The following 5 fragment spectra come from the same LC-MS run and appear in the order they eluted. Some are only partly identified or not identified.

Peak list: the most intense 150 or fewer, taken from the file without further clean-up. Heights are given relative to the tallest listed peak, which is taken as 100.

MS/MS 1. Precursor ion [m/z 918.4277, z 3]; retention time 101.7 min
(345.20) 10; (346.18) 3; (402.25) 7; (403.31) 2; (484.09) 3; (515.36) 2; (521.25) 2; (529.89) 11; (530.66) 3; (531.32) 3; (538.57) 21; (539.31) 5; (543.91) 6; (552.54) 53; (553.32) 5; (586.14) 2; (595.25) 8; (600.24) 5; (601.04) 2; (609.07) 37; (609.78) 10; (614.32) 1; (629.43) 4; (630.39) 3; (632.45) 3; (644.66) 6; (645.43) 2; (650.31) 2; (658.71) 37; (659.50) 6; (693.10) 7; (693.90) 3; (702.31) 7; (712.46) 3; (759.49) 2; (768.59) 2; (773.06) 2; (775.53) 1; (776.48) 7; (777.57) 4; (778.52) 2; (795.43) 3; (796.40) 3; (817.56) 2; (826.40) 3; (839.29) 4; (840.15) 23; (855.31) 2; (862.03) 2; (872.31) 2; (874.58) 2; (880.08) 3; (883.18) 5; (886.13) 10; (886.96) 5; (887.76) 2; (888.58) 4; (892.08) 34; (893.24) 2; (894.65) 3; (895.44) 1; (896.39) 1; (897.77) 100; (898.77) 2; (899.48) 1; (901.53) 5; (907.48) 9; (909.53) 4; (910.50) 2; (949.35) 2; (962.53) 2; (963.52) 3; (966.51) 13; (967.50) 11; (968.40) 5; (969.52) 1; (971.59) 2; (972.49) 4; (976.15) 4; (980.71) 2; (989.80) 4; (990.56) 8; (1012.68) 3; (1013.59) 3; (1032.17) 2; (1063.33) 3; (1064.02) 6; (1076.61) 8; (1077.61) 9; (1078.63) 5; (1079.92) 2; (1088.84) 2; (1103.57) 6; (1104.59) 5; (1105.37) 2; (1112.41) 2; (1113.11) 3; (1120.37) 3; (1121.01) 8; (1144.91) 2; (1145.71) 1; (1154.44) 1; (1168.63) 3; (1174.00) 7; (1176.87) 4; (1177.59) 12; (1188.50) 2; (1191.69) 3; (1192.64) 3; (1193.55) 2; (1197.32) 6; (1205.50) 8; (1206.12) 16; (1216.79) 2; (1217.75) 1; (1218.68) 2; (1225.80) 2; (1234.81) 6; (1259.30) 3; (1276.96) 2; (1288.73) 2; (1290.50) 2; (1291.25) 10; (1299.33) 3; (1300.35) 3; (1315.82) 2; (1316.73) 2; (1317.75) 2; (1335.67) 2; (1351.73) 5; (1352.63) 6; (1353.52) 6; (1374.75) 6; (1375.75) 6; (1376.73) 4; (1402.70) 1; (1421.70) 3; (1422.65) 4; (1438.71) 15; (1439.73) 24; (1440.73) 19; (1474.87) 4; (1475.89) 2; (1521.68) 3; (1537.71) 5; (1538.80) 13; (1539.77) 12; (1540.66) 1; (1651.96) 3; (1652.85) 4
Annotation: y4 (515.36) | y5 +N (629.43) | y6 +M[+15.9949] (776.48) | y8 +NW (1076.61) | y9 +D (1191.69) | y10 +C[+57.0215] (1351.73) | y11 +S (1438.71) | y12 +V (1537.71) | y14^2 +HL (894.65) | y20^2 (1205.50) | b1 +[+229.1629]-N[+0.9840] (345.20) | b3 +GE (531.32) | b4 +T (632.45) | b5 +Y (795.43) | b6 +N (909.53) | b7 +G (966.51) | b8 +H (1103.57) | b8^2 (552.54) | b9^2 +L (609.07) | b10 +V (1315.82) | b10^2 (658.71) | y6 iso1 (777.57) | b6 iso1 (910.50) | b10 iso1 (1316.73)
Suggested sequence: [+229.1629]-N[+0.9840]GETYNGHLVSC[+57.0215]DNWM[+15.9949]NINLR
Estimated confidence: highly likely
Other contenders: none found
Monoisotopic mass: 2752.2536 Da
Backbone bonds with an ion: 15 of 20
Observed mass: 2752.261 Da

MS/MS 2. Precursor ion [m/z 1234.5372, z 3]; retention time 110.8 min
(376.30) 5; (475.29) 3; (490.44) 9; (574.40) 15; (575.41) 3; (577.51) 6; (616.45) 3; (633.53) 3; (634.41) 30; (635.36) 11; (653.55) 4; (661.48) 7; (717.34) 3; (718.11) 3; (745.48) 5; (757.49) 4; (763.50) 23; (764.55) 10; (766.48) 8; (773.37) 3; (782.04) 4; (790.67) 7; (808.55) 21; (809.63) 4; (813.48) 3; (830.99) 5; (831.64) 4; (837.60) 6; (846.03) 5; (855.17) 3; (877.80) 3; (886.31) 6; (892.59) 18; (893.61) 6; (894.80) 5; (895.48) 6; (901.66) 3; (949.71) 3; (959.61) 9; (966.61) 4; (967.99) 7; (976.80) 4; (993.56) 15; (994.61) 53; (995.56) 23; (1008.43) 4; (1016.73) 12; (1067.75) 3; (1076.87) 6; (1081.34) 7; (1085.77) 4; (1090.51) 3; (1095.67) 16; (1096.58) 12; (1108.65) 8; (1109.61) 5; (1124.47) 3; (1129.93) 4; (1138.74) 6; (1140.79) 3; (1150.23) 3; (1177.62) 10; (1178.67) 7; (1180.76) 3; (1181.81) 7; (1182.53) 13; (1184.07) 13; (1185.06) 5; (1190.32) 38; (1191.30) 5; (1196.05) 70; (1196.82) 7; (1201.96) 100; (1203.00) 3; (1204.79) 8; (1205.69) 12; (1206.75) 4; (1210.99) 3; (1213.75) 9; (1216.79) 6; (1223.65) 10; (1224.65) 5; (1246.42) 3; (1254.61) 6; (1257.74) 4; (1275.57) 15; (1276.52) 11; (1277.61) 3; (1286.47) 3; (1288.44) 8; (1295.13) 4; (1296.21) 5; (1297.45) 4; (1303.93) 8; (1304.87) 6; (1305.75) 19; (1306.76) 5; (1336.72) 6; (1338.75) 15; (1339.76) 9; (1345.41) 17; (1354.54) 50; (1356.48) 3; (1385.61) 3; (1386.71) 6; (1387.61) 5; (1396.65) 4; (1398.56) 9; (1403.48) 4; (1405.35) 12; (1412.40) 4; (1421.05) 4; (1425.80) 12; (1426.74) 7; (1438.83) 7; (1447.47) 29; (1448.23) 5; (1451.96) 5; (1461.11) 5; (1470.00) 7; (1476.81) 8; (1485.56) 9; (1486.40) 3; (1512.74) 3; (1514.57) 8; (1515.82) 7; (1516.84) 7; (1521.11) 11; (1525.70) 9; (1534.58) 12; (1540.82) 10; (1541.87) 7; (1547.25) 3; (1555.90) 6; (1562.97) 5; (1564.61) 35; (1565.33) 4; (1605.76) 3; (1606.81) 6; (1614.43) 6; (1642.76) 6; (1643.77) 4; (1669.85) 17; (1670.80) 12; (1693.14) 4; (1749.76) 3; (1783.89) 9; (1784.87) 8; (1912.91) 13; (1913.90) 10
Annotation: no ion series assigned
Suggested sequence: no peptide assigned
Observed mass: 3700.590 Da

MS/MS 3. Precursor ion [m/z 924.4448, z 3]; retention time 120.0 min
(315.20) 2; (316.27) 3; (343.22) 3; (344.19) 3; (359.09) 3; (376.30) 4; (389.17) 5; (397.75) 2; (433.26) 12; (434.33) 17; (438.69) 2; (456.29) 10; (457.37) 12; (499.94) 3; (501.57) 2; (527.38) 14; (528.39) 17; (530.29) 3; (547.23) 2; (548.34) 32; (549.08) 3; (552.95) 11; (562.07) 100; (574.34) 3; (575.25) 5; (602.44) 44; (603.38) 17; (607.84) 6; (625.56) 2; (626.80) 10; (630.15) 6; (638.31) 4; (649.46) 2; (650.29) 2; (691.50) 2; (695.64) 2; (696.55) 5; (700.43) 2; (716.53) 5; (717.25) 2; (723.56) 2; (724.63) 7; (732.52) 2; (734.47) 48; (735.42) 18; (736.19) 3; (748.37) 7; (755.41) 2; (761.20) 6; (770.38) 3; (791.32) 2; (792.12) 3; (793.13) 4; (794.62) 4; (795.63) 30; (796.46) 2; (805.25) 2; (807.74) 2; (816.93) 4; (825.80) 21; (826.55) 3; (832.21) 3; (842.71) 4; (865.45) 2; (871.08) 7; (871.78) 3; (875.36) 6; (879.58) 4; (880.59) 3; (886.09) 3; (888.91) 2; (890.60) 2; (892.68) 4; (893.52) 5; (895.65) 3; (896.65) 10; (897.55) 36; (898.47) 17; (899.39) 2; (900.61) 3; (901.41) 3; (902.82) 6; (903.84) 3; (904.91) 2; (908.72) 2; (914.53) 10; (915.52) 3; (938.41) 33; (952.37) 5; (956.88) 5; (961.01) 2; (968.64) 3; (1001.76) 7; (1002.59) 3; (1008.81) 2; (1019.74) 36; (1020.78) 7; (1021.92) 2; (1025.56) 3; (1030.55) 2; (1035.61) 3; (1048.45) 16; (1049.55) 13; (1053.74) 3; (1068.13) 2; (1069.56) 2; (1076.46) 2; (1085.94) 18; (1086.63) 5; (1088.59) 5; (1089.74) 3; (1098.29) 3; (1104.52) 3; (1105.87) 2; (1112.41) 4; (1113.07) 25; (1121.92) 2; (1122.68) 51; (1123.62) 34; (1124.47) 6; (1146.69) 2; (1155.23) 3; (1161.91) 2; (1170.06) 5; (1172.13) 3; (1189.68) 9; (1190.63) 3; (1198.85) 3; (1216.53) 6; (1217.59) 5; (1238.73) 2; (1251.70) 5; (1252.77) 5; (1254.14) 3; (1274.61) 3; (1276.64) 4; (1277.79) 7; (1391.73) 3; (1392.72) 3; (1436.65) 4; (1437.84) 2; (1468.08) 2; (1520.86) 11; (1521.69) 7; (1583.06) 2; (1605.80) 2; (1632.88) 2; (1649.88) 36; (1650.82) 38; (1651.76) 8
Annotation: y1 +K[+229.1629] (376.30) | y2 +G (433.26) | y3 +N[+0.9840] (548.34) | y4 +W (734.47) | y5 +Y (897.55) | y6 +A (968.64) | y7 +G (1025.56) | y8 +P (1122.68) | y8^2 (562.07) | y9 +E (1251.70) | y9^2 (626.80) | y18^2 (1085.94) | b2 +[+229.1629]-GF (434.33) | b4 +PA (602.44) | b7 +PSQ (914.53) | b9 +SS (1088.59) | b10 +T (1189.68) | b11 +S (1276.64) | b12 +D (1391.73) | b13 +E (1520.86) | b14 +E (1649.88) | b14^2 (825.80) | b17^2 +PGA (938.41) | b18^2 +Y (1019.74) | b7-18 (896.65) | b4 iso1 (603.38) | y4 iso1 (735.42) | y5 iso1 (898.47) | b7 iso1 (915.52) | b9 iso1 (1089.74) | y8 iso1 (1123.62) | b10 iso1 (1190.63) | b12 iso1 (1392.72) | b13 iso1 (1521.69) | b14 iso1 (1650.82)
Suggested sequence: [+229.1629]-GFPAPSQSSTSDEEPGAYWN[+0.9840]GK[+229.1629]
Estimated confidence: almost certain
Other contenders: none found
Monoisotopic mass: 2770.3128 Da
Backbone bonds with an ion: 16 of 21
Observed mass: 2770.313 Da

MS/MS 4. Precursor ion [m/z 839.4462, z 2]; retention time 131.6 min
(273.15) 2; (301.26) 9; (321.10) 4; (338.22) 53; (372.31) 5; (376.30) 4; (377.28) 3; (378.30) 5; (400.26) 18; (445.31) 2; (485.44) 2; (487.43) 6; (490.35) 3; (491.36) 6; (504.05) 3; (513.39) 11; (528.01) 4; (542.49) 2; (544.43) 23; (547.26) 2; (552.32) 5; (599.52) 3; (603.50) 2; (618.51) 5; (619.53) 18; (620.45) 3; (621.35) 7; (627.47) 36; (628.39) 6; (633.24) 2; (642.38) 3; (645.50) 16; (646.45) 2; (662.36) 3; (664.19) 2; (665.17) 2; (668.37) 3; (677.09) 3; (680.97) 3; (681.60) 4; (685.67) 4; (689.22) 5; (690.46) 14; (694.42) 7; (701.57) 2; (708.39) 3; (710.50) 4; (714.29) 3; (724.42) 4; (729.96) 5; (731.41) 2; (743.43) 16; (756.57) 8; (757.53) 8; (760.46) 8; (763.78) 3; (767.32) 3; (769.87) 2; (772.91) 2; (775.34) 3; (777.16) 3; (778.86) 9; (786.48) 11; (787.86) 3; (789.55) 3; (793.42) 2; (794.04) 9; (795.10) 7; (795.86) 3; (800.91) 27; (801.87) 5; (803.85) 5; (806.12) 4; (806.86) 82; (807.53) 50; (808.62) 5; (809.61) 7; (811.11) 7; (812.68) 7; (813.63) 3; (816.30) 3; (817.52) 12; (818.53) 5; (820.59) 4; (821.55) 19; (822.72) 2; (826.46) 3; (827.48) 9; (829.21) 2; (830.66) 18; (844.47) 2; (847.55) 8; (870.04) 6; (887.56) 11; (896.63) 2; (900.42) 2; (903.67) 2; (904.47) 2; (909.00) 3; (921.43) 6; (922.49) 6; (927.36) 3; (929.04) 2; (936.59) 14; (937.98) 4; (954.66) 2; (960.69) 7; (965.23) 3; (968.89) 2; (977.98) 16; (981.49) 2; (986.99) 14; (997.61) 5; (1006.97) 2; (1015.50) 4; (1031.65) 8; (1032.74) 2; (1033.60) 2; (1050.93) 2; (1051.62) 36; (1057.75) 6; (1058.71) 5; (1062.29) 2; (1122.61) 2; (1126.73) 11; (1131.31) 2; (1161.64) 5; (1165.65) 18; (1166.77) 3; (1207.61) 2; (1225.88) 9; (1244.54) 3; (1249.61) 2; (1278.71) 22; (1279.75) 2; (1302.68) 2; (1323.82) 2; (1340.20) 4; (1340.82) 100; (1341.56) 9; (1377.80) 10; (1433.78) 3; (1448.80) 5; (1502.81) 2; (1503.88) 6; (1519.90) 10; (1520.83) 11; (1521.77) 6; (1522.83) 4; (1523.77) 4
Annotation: y2 +YR (338.22) | y4 +VD (552.32) | y8 (1051.62) | y9 +N (1165.65) | y10 +L (1278.71) | y11 +V (1377.80) | b1 +[+229.1629]-A (301.26) | b2 +V (400.26) | b3 +L (513.39) | b4 +N (627.47) | b7 +PLC[+57.0215] (997.61) | b8 +Q[+0.9840] (1126.73) | b9 +V (1225.88) | b10 +D (1340.82) | b11 +Y (1503.88) | y7-18 (936.59) | b6-17 (820.59) | b10-17 (1323.82) | a2 (372.31) | a3 (485.44) | a4 (599.52) | parent-18^2 (830.66) | b4 iso1 (628.39) | y9 iso1 (1166.77) | y10 iso1 (1279.75)
Suggested sequence: [+229.1629]-AVLNPLC[+57.0215]Q[+0.9840]VDYR
Estimated confidence: almost certain
Other contenders: none found
Monoisotopic mass: 1676.8759 Da
Backbone bonds with an ion: 9 of 11
Observed mass: 1676.878 Da

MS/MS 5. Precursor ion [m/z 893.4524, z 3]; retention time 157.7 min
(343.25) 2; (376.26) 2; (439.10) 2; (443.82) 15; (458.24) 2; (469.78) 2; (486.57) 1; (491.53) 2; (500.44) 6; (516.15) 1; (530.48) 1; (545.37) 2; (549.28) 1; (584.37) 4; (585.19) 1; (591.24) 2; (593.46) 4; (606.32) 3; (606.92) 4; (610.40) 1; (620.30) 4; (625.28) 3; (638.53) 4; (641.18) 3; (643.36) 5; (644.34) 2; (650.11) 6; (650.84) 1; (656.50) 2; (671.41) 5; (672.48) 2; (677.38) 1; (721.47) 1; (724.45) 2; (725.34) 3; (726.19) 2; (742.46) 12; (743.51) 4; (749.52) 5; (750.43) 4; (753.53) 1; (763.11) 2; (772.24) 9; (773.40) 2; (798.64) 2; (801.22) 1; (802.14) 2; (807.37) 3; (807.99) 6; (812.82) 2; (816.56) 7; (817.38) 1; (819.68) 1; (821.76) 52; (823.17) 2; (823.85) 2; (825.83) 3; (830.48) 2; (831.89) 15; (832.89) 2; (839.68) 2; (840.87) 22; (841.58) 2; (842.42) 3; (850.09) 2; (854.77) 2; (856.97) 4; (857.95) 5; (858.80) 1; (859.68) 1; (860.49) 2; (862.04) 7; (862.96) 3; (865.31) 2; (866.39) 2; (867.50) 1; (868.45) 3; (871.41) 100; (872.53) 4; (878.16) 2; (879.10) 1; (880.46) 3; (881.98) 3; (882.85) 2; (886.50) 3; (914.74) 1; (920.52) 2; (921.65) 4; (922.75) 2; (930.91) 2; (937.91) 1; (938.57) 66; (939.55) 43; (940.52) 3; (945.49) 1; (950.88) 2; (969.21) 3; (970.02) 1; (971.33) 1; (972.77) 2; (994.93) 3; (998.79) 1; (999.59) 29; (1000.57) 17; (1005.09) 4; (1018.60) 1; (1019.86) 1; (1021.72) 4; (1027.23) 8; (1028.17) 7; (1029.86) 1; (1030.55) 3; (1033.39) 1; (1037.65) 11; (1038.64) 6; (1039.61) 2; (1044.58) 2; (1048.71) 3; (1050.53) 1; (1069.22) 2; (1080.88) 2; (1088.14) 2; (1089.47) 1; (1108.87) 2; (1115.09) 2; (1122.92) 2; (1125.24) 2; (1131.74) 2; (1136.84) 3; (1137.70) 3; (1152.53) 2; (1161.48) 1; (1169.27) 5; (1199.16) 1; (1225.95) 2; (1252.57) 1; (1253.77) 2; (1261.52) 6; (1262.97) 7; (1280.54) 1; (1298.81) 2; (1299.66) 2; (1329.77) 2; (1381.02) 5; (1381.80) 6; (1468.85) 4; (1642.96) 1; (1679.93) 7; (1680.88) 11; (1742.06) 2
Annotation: no ion series assigned
Suggested sequence: no confident match
Observed mass: 2677.335 Da

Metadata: The sample was taken from Homo sapiens. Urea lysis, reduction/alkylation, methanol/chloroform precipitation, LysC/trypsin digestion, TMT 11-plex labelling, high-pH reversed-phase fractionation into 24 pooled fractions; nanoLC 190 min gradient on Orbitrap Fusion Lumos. Recorded for this sample: run type: fraction series; strain: Jurkat; material: cells; health: T-cell acute lymphoblastic leukemia cell line; time: 4 hours; tmt channels: vehicle (DMSO) x3, ALV1 1 µM, ALV2 1 µM; fraction: 16. The proteins underwent trypsin digestion. MS instrument: Orbitrap Fusion Lumos | fragmentation: CID. Fragment m/z values are accurate only to about 0.5.